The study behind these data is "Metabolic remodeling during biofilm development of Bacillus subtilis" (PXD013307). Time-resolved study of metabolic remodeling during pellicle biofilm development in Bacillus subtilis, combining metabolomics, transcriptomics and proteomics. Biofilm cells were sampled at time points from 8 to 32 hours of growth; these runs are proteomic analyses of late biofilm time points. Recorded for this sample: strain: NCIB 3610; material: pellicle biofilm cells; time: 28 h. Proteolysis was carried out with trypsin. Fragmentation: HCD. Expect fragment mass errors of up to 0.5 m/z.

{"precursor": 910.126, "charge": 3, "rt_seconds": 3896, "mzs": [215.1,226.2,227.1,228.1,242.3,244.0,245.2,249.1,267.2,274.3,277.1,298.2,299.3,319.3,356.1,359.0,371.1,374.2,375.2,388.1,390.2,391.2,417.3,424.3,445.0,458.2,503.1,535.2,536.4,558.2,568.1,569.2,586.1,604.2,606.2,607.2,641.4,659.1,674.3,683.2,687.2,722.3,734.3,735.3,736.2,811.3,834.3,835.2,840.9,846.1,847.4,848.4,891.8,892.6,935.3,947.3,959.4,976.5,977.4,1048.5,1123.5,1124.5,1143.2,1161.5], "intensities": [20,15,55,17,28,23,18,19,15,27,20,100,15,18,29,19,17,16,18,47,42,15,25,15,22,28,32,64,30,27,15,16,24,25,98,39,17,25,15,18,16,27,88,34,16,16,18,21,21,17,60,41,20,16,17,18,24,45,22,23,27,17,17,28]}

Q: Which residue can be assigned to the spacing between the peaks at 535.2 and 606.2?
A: With a residue mass of 71.0, alanine (A) matches the gap of 71.0.

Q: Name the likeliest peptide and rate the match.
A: AILFPEYITPEESDFELQAFNVR
Match probability: 99%

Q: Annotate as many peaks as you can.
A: {"274.3": "y2", "388.1": "y3", "535.2": "y4", "606.2": "y5", "734.3": "y6", "847.4": "y7", "424.3": "y7 2+", "976.5": "y8", "1123.5": "y9", "840.9": "y14 2+", "298.2": "b3", "834.3": "b7", "1048.5": "b9", "371.1": "y3-NH3", "607.2": "y5 isotope", "735.3": "y6 isotope", "848.4": "y7 isotope", "977.4": "y8 isotope", "1124.5": "y9 isotope"}

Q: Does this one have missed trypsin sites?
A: Count: 0.

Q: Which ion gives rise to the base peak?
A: Ion b3 is the peak at m/z 298.2: the first 3 residues (AIL), charge 1+.

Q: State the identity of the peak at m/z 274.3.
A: The signal at m/z 274.3 corresponds to y2, namely the last 2 residues (VR), charge 1+.

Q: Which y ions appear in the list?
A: y2, y3, y4, y5, y6, y7, y8, y9 and y14.